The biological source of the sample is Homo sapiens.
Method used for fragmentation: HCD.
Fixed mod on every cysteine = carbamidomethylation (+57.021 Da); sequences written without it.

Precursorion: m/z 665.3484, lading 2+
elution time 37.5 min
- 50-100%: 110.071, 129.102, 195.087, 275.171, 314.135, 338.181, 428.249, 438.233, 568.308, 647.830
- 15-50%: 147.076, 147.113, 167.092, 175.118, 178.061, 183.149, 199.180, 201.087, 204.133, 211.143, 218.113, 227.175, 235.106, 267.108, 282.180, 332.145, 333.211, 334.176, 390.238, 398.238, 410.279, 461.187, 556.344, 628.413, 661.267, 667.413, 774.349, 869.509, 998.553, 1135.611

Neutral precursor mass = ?
1328.682 Da, calculated as (m/z − 1.00728) × 2.

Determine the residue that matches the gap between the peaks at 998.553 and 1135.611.
Delta = 137.058; match: histidine (H) (residue mass 137.059).

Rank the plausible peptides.
GHHEAEIKPLAQ [near certain]

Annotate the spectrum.
mz,ion
110.07,imm(H)
147.08,y1
167.09,a2
183.15,internal-PL-CO
195.09,b2
201.09,y2-NH3
211.14,internal-PL
218.11,y2
267.11,internal-HE
282.18,internal-PLA
314.14,b3-H2O
332.15,b3
428.25,y4
461.19,b4
556.34,y5
568.31,y10++
661.27,b6
774.35,b7
869.51,y8
998.55,y9
1135.61,y10

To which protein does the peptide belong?
Myoglobin (MB, P02144), residues 81 to 92.